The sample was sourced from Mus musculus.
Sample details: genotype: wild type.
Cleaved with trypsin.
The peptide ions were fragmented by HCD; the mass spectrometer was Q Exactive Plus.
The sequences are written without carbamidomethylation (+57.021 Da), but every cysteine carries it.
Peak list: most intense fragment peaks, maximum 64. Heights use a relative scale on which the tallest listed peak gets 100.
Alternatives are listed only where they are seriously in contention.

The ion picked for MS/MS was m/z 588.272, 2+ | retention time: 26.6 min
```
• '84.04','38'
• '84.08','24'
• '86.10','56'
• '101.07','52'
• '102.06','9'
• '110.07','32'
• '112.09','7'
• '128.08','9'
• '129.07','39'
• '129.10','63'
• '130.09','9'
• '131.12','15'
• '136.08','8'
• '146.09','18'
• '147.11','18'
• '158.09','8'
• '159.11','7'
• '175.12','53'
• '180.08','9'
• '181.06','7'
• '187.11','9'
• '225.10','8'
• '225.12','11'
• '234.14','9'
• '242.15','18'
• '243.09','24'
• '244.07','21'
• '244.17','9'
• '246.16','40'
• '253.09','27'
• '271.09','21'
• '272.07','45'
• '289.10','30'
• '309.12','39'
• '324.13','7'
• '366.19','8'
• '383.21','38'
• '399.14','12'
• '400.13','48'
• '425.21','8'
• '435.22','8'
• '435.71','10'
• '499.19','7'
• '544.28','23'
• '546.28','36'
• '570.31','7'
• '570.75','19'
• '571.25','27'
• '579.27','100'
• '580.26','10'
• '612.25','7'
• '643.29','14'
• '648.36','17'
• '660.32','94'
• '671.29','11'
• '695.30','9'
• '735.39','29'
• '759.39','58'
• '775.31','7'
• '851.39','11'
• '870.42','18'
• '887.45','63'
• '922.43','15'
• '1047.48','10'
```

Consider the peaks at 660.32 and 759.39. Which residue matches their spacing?
A gap of 99.07 fits valine (V), residue mass 99.07.

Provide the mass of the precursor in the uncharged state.
1174.529 Da, calculated as (m/z − 1.00728) × 2.

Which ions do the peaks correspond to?
175.12: y1 +R, 246.16: y2 +A, 383.21: y3 +H, 546.28: y4 +Y, 660.32: y5 +N, 759.39: y6 +V, 887.45: y7 +Q, 1047.48: y8 +C, 289.10: b2 +QC, 158.09: y1-NH3, 366.19: y3-NH3, 643.29: y5-NH3, 870.42: y7-NH3, 435.71: y7-NH3^2+, 271.09: b2-H2O, 272.07: b2-NH3, 399.14: b3-H2O, 400.13: b3-NH3, 612.25: b5-H2O, 775.31: b6-H2O, 101.07: a1, 579.27: parent-H2O^2+, 84.04: imm(Q-NH3), 110.07: imm(H), 112.09: imm(R-NH3), 136.08: imm(Y)

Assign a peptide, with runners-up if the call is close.
1) QCQVNYHAR: 0.99

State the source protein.
Mitochondrial outer membrane protein SLC25A46 (Slc25a46, Q9CQS4), residues 126 to 134.

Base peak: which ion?
m/z 579.27 is due to parent-H2O^2+, that is, the whole peptide after loss of water.

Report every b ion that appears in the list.
b2.

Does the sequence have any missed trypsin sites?
None.